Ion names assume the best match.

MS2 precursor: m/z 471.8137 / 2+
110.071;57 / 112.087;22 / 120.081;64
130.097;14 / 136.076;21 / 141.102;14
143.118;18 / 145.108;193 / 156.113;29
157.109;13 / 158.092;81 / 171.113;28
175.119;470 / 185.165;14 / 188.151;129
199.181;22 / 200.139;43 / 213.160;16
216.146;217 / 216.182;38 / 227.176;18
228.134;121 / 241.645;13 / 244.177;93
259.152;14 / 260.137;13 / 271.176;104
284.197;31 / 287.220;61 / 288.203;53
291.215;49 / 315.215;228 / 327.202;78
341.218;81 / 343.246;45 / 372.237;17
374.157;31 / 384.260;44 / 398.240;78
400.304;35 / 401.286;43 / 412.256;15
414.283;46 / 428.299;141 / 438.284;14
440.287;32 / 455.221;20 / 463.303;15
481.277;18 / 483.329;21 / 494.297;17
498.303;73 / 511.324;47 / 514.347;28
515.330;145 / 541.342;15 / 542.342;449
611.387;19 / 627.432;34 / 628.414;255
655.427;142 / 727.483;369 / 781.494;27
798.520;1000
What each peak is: [(175.119, "y1"), (288.203, "y2"), (401.286, "y3"), (515.330, "y4"), (628.414, "y5"), (727.483, "y6"), (216.146, "b1"), (315.215, "b2"), (428.299, "b3"), (542.342, "b4"), (655.427, "b5"), (157.109, "y1-18"), (158.092, "y1-17"), (271.176, "y2-17"), (384.260, "y3-17"), (498.303, "y4-17"), (611.387, "y5-17"), (188.151, "a1"), (287.220, "a2"), (400.304, "a3"), (514.347, "a4"), (627.432, "a5"), (463.303, "precursor-17^2"), (185.165, "int(VL-28)"), (199.181, "int(LL-28)"), (200.139, "int(LN-28)"), (213.160, "int(VL)"), (227.176, "int(LL)"), (228.134, "int(LN)"), (327.202, "int(VLN)"), (341.218, "int(LNL)"), (440.287, "int(VLNL)"), (112.087, "R-17 immonium"), (145.108, "tag ion")]
Rank 1: (itraq4)-AVLNLLR, 85% / (itraq4)-AVINLLR, 15%
Leucine and isoleucine cannot be told apart here.
Molecular formula: C40[13C]3H79N12[15N]O10
Explained intensity: 67%
Bonds covered: 6 of 6
Measured neutral mass: 941.613 Da
Order taken from the database: none

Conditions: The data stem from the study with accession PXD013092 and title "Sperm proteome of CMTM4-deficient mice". Sampled organism(s): Mus musculus. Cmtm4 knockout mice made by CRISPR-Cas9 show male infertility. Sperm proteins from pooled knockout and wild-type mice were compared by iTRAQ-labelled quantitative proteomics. Conditions of this sample: material: sperm; itraq mix: Cmtm4 knockout and wild type. The proteins had been digested by trypsin. The mass spectrometer was Q Exactive.